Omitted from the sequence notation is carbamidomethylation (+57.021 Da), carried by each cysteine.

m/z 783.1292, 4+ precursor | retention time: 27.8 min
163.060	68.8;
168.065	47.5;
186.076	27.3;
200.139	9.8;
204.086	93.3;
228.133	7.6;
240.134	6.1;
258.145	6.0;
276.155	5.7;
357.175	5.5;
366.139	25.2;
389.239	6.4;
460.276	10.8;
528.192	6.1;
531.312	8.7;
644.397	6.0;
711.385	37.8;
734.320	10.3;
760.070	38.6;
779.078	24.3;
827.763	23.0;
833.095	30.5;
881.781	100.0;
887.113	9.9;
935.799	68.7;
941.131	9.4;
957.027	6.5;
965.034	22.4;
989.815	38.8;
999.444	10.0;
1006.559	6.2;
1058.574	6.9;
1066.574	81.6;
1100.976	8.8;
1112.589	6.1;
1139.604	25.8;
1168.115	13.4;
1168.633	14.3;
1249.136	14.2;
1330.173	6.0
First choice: NLEKN(+1200.43)STKQEILAALEK
Chance of being right: 0.90
Mods: an N-glycan of composition HexNAc2Hex4Fuc1 on N5
Chemical formula: C129H221N25O63
Backbone bonds with an ion: 7 of 16
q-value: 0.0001
Neutral mass: 3128.488 Da
Assigned peaks: 276.155: y2, 389.239: y3, 460.276: y4, 531.312: y5, 644.397: y6, 228.133: b2, 357.175: b3, 258.145: y2-H2O, 200.139: a2, 168.065: HexNAc-2H2O, 186.076: HexNAc-H2O, 204.086: HexNAc, 366.139: HexHexNAc, 528.192: Hex2HexNAc, 711.385: Y1+++, 760.070: Y1+Fuc+++, 779.078: Y2+++, 827.763: Y2+Fuc+++, 833.095: Y3+++, 887.113: Y4+++, 941.131: Y5+++, 965.034: Y0++, 1066.574: Y1++, 1139.604: Y1+Fuc++, 1168.115: Y2++, 1249.136: Y3++, 1330.173: Y4++

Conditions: Proteins were digested with trypsin. Fragmented using HCD.